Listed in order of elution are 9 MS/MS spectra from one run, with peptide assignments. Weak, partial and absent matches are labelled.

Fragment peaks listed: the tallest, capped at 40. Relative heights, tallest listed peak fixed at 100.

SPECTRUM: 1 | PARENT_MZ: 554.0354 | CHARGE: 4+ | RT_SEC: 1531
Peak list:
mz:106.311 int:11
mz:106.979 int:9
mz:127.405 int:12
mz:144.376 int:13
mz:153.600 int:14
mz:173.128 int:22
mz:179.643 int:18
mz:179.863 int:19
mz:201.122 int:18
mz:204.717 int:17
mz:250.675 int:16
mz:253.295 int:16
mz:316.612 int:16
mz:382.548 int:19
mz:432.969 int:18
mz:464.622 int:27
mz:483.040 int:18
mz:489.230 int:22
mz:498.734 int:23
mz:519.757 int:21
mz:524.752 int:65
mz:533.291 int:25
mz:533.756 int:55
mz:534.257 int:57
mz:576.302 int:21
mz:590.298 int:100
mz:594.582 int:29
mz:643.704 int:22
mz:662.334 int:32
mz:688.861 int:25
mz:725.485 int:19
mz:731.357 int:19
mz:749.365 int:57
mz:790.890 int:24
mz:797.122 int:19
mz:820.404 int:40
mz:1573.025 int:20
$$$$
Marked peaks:
ion	m/z
b11 2+	590.298
b10-H2O 2+	524.752
b10 2+ isotope	534.257
y7	749.365
b10 2+	533.756
y8	820.404
y6	662.334
y5	533.291
a2	173.128
b9-H2O 2+	489.230
y7-H2O	731.357
b2	201.122
ID: SLAFHHSQSALLTASEDGTLK, fairly confident, 90%
Modified residues: none
Chemical formula: C96H153N27O33
Explained intensity: 52%
Backbone bonds with an ion: 7 of 20

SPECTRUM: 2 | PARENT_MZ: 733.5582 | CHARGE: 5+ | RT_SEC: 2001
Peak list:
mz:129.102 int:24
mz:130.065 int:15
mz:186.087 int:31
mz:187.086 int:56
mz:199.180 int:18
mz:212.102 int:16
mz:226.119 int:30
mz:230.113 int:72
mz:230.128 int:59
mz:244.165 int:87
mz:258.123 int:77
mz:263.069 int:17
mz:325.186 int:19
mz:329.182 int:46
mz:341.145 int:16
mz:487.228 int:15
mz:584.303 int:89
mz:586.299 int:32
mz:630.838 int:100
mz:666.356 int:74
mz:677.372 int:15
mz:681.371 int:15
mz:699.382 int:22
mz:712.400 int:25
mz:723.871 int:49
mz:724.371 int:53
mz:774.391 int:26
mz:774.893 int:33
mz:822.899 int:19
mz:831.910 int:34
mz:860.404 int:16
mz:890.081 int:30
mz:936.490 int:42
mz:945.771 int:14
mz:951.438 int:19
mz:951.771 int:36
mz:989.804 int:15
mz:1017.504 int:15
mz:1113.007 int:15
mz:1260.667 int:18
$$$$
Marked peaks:
ion	m/z
y12 2+	630.838
y6	584.303
y2	244.165
b2	258.123
y13 2+	666.356
TQ internal	230.113
a2	230.128
y14 2+ isotope	724.371
y14 2+	723.871
TQV internal	329.182
y9	936.490
y27 3+ isotope	951.771
y16 2+	831.910
y15 2+ isotope	774.893
b5	586.299
GQ internal	186.087
PQ internal	226.119
y15 2+	774.391
y7	712.400
y1-H2O	129.102
b6	699.382
y27 3+	951.438
PQV internal	325.186
y16-H2O 2+	822.899
y12	1260.667
DM[+15.9949] internal	263.069
PGGE internal	341.145
PGG internal	212.102
b4	487.228
b6-H2O	681.371
PQVSHK internal	677.372
ID: AWTQVLLGQAEDKAEVDM[+15.9949]DTDAPQVSHKPGGEPK, fairly confident, 90%
Modified residues: oxidation on M18
Chemical formula: C157H247N43O56S
Explained intensity: 86%
Backbone bonds with an ion: 14 of 33

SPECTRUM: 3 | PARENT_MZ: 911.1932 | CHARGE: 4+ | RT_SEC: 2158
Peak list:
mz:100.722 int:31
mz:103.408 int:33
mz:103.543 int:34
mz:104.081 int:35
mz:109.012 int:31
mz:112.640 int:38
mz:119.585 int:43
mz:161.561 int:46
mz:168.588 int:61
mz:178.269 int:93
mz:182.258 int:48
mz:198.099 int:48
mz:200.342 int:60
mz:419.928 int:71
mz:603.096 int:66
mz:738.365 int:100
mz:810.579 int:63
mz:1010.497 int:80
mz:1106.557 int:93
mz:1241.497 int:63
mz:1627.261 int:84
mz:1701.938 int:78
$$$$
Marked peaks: no ion series assigned
ID: unknown

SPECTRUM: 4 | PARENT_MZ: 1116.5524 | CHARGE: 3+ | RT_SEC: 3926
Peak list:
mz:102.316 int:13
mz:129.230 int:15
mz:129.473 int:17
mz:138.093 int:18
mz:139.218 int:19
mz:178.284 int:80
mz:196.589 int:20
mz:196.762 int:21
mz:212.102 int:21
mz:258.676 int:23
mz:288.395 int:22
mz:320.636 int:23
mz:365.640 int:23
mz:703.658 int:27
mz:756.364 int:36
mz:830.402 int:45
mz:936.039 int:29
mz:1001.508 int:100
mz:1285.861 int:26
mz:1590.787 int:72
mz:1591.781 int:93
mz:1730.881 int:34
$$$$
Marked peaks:
ion	m/z
y8	1001.508
y13 isotope	1591.781
y13	1590.787
b14 2+	756.364
ID: SSSGMPIRIENPNQFVPLYTDPQEVLEMR, tentative, 60%

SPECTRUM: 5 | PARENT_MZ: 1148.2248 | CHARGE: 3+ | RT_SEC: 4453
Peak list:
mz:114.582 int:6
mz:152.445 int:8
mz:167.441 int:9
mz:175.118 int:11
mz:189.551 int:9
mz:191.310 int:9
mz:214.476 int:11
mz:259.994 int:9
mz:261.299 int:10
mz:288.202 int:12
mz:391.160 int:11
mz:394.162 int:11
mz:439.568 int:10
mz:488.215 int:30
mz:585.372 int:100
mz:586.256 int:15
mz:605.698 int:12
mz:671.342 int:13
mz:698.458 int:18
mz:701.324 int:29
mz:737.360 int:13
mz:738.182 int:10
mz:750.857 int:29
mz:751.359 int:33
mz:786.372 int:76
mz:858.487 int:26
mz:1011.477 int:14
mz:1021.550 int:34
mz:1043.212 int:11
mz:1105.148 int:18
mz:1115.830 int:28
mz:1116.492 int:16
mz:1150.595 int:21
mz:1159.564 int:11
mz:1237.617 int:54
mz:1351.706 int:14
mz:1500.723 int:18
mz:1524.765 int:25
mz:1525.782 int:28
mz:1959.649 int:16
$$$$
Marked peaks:
ion	m/z
y5	585.372
b7	786.372
y10	1237.617
y8	1021.550
b13 2+ isotope	751.359
DPQF internal	488.215
b13 2+	750.857
b12 2+	701.324
y7	858.487
y13	1524.765
y9	1150.595
y6	698.458
b13	1500.723
b9	1011.477
b6	671.342
y2	288.202
QFD internal	391.160
y1	175.118
ID: SLQRGEDPQFDQVISSMSSLSEYC[+57.0215]LPSILR, fairly confident, 90%
Modified residues: carbamidomethylation on C24
Chemical formula: C147H236N40O51S2
Explained intensity: 66%
Backbone bonds with an ion: 14 of 29

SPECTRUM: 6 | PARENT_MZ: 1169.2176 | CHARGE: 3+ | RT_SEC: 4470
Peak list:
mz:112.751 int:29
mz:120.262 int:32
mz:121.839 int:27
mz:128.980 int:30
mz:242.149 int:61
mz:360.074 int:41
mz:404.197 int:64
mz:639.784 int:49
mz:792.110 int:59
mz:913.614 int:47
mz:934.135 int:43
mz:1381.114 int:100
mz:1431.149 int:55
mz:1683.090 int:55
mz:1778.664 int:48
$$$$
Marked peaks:
ion	m/z
y23 2+	1381.114
y3	404.197
b3	242.149
ID: GALQYLVPILTQTLTKQDENDDDDDWNPC[+57.0215]K, tentative, 60%

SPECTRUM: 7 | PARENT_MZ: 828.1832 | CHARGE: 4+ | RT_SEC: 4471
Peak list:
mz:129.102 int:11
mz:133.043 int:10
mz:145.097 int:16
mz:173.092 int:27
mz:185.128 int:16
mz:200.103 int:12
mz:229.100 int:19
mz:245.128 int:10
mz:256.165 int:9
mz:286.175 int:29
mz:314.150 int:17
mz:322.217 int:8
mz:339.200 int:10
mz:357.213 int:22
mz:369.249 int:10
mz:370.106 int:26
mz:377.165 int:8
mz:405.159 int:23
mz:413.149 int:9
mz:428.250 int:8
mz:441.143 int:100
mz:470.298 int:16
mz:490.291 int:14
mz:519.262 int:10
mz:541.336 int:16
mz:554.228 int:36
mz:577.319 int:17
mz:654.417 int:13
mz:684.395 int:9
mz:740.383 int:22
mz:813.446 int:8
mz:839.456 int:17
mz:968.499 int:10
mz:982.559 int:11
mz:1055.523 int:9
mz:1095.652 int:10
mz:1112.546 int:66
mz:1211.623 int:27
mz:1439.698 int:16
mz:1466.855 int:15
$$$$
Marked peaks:
ion	m/z
y10	1112.546
b3	286.175
y11	1211.623
b2	173.092
PFC[+57.0215] internal	405.159
b4	357.213
y6	740.383
PM internal	229.100
y7	839.456
y5	577.319
y13	1439.698
b6	541.336
AL internal	185.128
a2	145.097
b5	470.298
b15	1466.855
y4	490.291
b7	654.417
AQ internal	200.103
b10	982.559
y1-H2O	129.102
PF internal	245.128
ALAL internal	369.249
b4-H2O	339.200
y8	968.499
C(cam) immonium	133.043
y9-H2O 2+	519.262
b11	1095.652
y9	1055.523
b14 2+	684.395
ALA internal	256.165
ID: TALALAIAQELGSKVPFC[+57.0215]PMVGSEVYSTEIK, confident, 99%
Modified residues: carbamidomethylation on C18
Chemical formula: C148H241N35O46S2
Explained intensity: 70%
Backbone bonds with an ion: 19 of 30

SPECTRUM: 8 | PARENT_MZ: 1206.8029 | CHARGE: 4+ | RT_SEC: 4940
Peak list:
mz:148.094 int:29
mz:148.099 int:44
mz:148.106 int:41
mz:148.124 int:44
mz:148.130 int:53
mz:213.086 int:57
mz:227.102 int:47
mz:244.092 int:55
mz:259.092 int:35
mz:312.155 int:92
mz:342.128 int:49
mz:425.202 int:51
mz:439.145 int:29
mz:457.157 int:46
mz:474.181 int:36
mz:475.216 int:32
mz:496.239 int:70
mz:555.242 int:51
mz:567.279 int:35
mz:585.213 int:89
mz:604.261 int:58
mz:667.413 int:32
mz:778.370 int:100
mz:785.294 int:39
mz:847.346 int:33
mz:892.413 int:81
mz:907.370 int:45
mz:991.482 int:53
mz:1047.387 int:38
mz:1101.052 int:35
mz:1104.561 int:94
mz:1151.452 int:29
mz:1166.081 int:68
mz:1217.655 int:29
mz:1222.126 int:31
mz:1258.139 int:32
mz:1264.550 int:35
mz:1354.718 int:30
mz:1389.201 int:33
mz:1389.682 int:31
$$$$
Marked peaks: no ion series assigned
ID: no confident match

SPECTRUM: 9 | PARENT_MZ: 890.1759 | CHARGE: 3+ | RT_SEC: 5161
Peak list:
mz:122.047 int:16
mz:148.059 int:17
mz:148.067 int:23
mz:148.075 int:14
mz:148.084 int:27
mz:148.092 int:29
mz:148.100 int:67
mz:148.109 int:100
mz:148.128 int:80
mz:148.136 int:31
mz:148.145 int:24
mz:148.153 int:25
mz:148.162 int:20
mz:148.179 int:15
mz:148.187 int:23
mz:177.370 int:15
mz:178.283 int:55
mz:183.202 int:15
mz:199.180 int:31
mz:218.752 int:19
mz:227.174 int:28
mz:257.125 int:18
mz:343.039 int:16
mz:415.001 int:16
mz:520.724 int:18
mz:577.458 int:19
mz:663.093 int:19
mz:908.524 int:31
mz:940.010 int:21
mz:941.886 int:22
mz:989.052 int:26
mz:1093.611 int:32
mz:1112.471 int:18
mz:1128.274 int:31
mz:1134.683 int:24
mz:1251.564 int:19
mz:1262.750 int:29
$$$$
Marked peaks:
ion	m/z
y19 2+	1093.611
a2	199.180
y7	908.524
y10	1262.750
b2	227.174
y9	1134.683
y16 2+	940.010
ID: LLAGQPLPAEMTLAQLLTLLYDRK, fairly confident, 90%
Modified residues: none
Chemical formula: C122H206N30O34S
Explained intensity: 19%
Backbone bonds with an ion: 6 of 23

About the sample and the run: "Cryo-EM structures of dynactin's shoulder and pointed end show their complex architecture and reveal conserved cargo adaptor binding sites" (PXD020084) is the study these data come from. Sample organism: Homo sapiens. The peptides come from proteins digested with trypsin. The data come from Orbitrap Fusion Lumos.